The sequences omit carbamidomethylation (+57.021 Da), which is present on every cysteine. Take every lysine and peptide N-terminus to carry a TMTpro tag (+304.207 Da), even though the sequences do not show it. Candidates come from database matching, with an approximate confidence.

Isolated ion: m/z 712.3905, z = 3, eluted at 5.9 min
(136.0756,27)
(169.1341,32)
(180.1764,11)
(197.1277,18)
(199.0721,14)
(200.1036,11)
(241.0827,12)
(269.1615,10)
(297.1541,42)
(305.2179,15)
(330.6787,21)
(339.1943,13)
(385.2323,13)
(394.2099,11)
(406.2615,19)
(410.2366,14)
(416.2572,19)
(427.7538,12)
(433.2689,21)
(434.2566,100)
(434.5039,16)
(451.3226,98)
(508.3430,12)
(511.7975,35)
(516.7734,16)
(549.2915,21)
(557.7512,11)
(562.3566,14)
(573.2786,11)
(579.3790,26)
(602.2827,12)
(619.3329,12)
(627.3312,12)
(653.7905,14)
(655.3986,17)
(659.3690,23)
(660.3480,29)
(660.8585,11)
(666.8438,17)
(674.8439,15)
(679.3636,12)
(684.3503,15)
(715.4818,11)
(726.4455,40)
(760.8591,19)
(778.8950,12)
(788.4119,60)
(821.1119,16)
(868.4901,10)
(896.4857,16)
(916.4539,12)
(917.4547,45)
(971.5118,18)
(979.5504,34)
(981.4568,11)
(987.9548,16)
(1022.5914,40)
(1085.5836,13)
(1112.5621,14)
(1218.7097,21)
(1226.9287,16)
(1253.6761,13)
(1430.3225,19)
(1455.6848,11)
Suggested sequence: EPEQEPVPAQFQK (very high, 99%)
Mods: only the fixed ones; Precursor error: -2.8 ppm; Backbone bonds with an ion: 9 of 12; Protein match: Zinc finger protein 512 (ZNF512, Q96ME7); Protein positions: 542-554; Organism: Homo sapiens; Precursor neutral mass: 2134.150 Da; Order not fixed by the main ion series: P2-E3, P6-V7, P8-A9
Peak labels: 434.2566 (b1), 451.3226 (y1), 788.4119 (b4), 917.4547 (b5), 297.1541 (int PAQ), 726.4455 (y3), 1022.5914 (y6), 511.7975 (y6++), 660.3480 (b3), 579.3790 (y2), 1218.7097 (y8), 406.2615 (a1), 562.3566 (y2-NH3), 427.7538 (y4++)

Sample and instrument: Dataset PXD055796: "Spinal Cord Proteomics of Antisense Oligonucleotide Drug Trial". Biological source: Homo sapiens. The sample: run type: fraction series; material: spinal cord tissue; extract: high-pH reversed-phase peptide fraction; fraction: 56. Peptides were generated by digestion with trypsin. Fragmentation by HCD; spectra measured on Orbitrap Astral.